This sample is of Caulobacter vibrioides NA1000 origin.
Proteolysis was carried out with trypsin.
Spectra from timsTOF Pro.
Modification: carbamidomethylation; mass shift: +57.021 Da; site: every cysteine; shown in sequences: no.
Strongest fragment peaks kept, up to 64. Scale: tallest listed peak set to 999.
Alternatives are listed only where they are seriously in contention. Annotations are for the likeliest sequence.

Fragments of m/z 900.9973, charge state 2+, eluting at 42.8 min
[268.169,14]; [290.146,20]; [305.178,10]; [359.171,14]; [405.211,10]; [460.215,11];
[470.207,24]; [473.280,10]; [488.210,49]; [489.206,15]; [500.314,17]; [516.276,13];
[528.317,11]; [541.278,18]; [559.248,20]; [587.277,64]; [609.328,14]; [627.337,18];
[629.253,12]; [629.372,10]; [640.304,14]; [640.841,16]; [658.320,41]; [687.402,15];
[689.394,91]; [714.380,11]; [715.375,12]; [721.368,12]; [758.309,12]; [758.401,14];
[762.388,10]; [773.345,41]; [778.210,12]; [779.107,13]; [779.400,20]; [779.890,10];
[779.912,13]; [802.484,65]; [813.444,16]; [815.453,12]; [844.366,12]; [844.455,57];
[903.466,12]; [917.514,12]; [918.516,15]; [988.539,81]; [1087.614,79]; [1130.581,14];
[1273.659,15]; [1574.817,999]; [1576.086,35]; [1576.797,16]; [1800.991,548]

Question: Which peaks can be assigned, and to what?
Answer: 290.15 (y2), 689.39 (y6), 802.48 (y7), 917.51 (y8), 988.54 (y9), 1087.61 (y10), 1273.66 (y12), 1574.82 (y15), 844.46 (y16++), 528.32 (b5), 714.38 (b7), 813.44 (b8), 779.40 (y15-NH3++), 1800.99 (p), 359.17 (internal-PGFG), 488.21 (internal-PGFGE)

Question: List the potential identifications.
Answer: LLPGFGEVADLTGLKDR [0.99]

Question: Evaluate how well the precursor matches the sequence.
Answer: Expected m/z 900.9964; deviation +1.1 ppm.